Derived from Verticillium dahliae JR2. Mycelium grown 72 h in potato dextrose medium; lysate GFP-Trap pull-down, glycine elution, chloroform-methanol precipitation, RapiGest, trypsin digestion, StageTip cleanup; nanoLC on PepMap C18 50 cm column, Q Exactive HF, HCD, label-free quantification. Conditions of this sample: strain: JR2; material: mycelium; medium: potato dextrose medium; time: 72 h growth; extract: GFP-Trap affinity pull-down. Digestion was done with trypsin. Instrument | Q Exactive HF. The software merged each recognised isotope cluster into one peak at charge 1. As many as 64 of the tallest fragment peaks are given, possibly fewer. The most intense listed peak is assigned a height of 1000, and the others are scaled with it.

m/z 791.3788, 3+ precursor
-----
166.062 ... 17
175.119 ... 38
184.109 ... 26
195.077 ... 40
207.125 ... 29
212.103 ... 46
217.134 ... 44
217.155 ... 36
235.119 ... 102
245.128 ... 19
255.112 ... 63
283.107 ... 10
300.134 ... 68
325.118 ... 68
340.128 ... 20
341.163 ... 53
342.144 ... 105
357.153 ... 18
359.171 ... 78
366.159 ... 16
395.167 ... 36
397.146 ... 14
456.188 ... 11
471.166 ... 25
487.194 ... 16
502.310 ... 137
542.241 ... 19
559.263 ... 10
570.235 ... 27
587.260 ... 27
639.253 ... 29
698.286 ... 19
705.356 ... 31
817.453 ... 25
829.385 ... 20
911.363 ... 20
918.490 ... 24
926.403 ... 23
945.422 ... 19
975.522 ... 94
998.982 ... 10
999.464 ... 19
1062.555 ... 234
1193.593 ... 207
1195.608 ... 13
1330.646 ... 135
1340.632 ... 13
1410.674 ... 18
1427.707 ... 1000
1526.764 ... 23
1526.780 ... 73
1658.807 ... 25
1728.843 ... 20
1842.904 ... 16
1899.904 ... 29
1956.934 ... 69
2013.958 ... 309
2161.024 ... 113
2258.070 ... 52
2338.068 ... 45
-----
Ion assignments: y(1) (175.119), a(2) (184.109), b(2)-NH3 (195.077), internal-PH-CO (207.125), b(2) (212.103), internal-PF-CO (217.134), internal-PH (235.119), internal-PF (245.128), b(3)-H2O (341.163), b(3)-NH3 (342.144), b(3) (359.171), internal-PHM (366.159), b(5)-NH3 (456.188), y(4) (502.310), b(8)-NH3 (698.286), y(13)-H2O++ (705.356), y(7) (817.453), y(8) (918.490), b(10) (945.422), y(9) (975.522), y(10) (1062.555), y(11) (1193.593), y(12) (1330.646), y(13)-NH3 (1410.674), y(13) (1427.707), y(14) (1526.780), y(16) (1728.843), y(17) (1842.904), y(18) (1899.904), y(19) (1956.934), y(20) (2013.958), y(21) (2161.024), y(22) (2258.070)
Hits:
- NPFGGGNAMVPHMSGTSLDAQKR 0.99
Mods: none | Calculated mass: 2371.1161 Da | Cleavages seen: 17 of 22